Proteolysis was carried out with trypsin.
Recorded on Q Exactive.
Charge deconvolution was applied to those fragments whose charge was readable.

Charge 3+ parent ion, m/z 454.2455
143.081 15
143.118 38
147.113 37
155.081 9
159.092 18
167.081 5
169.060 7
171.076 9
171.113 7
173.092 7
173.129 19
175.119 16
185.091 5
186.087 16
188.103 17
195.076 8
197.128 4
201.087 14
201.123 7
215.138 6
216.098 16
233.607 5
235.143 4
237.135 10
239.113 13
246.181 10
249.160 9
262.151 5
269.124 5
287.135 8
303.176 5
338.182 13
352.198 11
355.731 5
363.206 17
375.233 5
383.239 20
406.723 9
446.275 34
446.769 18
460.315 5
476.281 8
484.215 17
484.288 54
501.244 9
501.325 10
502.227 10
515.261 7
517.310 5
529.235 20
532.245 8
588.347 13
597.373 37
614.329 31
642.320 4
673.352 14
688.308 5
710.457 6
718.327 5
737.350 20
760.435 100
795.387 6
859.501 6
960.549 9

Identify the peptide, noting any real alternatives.
NTGQTVYLTHVK, 0.99

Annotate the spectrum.
147.113: y1; 188.103: a2; 216.098: b2; 246.181: y2; 269.124: TGQ-H2O internal; 287.135: TGQ internal; 338.182: THV internal; 352.198: LTH internal; 383.239: y3; 484.215: b5-H2O; 484.288: y4; 502.227: b5; 515.261: YLTH internal; 597.373: y5; 760.435: y6; 859.501: y7; 960.549: y8

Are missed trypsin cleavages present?
No missed cleavages.

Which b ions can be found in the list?
b2 and b5.

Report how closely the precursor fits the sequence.
The computed m/z is 454.2455; the error is therefore 0.0 ppm.

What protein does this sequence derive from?
RRM domain-containing protein (slrp-1, Q18724), residues 22 to 33.